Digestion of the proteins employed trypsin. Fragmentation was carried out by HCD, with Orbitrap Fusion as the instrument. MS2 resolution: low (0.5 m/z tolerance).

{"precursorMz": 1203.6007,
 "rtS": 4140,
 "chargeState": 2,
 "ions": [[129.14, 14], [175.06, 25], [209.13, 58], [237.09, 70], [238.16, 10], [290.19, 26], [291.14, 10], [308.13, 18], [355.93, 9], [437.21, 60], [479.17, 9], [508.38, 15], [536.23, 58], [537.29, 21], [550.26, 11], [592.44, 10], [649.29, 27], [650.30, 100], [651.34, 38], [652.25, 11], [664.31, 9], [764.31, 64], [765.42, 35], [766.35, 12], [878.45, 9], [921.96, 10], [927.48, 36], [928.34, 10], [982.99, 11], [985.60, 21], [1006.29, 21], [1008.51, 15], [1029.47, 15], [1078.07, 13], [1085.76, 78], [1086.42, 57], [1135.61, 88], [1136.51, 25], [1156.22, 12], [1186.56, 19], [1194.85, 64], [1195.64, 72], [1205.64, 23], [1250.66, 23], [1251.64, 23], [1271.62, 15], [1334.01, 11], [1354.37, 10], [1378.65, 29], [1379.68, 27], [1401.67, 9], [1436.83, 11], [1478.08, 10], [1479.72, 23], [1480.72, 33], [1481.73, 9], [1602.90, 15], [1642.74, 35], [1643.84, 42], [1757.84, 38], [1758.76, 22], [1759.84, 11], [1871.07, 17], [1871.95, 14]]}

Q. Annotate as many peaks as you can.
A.
y1 175.06
y5 650.30
y7 878.45
y9 1135.61
y10 1250.66
y11 1378.65
y12 1479.72
y13 1642.74
y14 1757.84
y15 1871.07
y16++ 985.60
y18++ 1085.76
b2 237.09
b3 308.13
b4 437.21
b5 536.23
b6 649.29
b7 764.31
b8 927.48
b11 1271.62
b3-H2O 290.19
a2 209.13
precursor-H2O++ 1194.85
b5 isotope 537.29
y5 isotope 651.34
b8 isotope 928.34
y9 isotope 1136.51
y11 isotope 1379.68
y13 isotope 1643.84
y14 isotope 1758.76
y15 isotope 1871.95

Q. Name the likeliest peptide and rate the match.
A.
* HVAEVLDYTKDEQLDSLFQR (99%)

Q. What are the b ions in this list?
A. b2, b3, b4, b5, b6, b7, b8 and b11.

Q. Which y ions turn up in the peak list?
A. y1, y5, y7, y9, y10, y11, y12, y13, y14, y15, y16 and y18.

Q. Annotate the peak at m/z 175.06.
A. The identity of the m/z 175.06 peak is y1: the last residue (R), charge 1+.

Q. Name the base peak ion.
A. m/z 650.30 is y5: the last 5 residues (SLFQR), charge 1+.